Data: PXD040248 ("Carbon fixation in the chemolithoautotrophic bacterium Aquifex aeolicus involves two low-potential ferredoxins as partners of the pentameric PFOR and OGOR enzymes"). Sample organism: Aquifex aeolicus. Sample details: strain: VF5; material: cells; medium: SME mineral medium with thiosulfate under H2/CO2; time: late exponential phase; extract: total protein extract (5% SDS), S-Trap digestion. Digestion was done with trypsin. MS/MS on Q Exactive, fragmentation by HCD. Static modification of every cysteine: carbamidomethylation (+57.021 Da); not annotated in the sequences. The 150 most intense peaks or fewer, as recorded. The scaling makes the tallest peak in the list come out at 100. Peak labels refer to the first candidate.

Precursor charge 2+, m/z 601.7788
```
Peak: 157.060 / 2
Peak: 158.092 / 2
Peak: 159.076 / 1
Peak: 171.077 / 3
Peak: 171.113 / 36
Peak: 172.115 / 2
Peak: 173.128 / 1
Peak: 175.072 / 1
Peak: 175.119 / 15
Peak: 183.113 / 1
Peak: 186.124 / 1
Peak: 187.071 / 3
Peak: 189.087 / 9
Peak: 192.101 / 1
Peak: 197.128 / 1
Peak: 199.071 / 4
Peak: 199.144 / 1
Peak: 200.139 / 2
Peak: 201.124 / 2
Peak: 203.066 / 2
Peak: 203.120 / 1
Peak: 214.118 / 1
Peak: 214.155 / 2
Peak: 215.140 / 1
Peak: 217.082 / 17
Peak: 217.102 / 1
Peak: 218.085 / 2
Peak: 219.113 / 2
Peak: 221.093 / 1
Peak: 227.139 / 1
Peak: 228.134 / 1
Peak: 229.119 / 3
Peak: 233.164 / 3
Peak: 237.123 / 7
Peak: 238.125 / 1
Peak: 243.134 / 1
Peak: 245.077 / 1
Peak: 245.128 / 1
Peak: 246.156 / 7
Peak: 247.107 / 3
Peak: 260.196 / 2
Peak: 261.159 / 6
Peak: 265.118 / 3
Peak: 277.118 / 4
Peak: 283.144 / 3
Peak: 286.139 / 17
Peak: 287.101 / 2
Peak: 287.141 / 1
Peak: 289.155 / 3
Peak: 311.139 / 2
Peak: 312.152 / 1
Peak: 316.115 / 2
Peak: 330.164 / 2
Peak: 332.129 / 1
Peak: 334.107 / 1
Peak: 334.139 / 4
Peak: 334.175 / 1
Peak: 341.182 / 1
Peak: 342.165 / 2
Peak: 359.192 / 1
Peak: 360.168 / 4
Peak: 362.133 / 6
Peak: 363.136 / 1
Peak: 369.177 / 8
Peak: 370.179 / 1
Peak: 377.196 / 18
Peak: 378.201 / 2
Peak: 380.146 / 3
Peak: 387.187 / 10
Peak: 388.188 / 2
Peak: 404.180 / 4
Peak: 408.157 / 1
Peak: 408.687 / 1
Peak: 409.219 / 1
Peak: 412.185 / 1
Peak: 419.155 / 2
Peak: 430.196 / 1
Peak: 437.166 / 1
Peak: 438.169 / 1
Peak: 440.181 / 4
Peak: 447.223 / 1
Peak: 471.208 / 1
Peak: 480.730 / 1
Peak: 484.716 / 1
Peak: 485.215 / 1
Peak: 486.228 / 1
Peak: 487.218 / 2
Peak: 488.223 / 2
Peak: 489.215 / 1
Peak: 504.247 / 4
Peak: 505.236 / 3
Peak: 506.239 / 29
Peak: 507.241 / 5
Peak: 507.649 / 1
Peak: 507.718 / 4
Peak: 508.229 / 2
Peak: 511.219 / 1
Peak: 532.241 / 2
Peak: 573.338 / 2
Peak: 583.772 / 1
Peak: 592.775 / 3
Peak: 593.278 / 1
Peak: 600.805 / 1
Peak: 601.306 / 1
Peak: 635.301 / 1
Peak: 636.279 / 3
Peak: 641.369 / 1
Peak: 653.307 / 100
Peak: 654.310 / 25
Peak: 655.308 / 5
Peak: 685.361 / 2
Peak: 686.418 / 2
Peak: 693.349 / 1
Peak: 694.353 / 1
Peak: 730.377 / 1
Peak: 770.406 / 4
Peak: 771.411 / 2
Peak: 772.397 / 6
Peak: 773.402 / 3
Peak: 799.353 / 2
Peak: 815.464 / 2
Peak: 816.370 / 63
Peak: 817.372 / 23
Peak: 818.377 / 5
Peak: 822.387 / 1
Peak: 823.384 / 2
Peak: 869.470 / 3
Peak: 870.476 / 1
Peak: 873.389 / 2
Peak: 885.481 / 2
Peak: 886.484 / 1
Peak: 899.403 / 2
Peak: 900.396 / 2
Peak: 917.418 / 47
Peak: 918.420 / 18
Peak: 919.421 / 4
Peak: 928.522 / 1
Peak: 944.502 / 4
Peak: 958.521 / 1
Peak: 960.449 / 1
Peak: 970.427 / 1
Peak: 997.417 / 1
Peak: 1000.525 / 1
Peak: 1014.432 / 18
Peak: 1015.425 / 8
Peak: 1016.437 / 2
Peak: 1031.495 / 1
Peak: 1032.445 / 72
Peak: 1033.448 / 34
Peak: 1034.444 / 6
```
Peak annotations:
y1 +R 175.12
y2 +A 246.16
y3 +M 377.20
y4 +E 506.24
y5 +F 653.31
y6 +Y 816.37
y6^2+ 408.69
y7 +T 917.42
y8 +D 1032.45
b2 +GL 171.11
b3 +D 286.14
b4 +T 387.19
y1-NH3 158.09
y3-NH3 360.17
y4-NH3 489.22
y5-H2O 635.30
y5-NH3 636.28
y7-H2O 899.40
y8-H2O 1014.43
y8-H2O^2+ 507.72
b4-H2O 369.18
b5-H2O 532.24
a4 359.19
p-H2O^2+ 592.78
internal DT-CO 189.09
internal DT-H2O 199.07
internal LD-CO 201.12
internal DT 217.08
internal LD 229.12
internal TY-CO 237.12
internal TY-H2O 247.11
internal TY 265.12
internal FE 277.12
internal YF-CO 283.14
internal YF 311.14
internal LDT 330.16
internal EMA 332.13
internal DTY-H2O 362.13
internal DTY 380.15
internal FEM 408.16
internal TYF 412.19
internal YFE 440.18
b2 isotope 172.12
internal DT isotope 218.09
internal TY-CO isotope 238.13
b3 isotope 287.14
internal DTY-H2O isotope 363.14
b4-H2O isotope 370.18
y3 isotope 378.20
b4 isotope 388.19
y4 isotope 507.24
p-H2O^2+ isotope 593.28
y5 isotope 654.31
y5 2nd isotope 655.31
y6 isotope 817.37
y6 2nd isotope 818.38
y7 isotope 918.42
y7 2nd isotope 919.42
y8 isotope 1033.45
y8 2nd isotope 1034.44
Assignment: GLDTYFEMAR
Posterior probability: 0.99
Could also be: none in contention
Modifications: none
Formula: C53H79N13O17S
Matched intensity: 81%
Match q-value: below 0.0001
Organism: Aquifex aeolicus
Neutral mass: 1201.543 Da
Stretches of unproven order: G1-L2
Likely co-fragmented peptide: SDMVEYFAIK (2+, m/z 601.79): b2 203.07, y2 260.20, b3 334.11, y5 641.37, y6 770.41, y7 869.47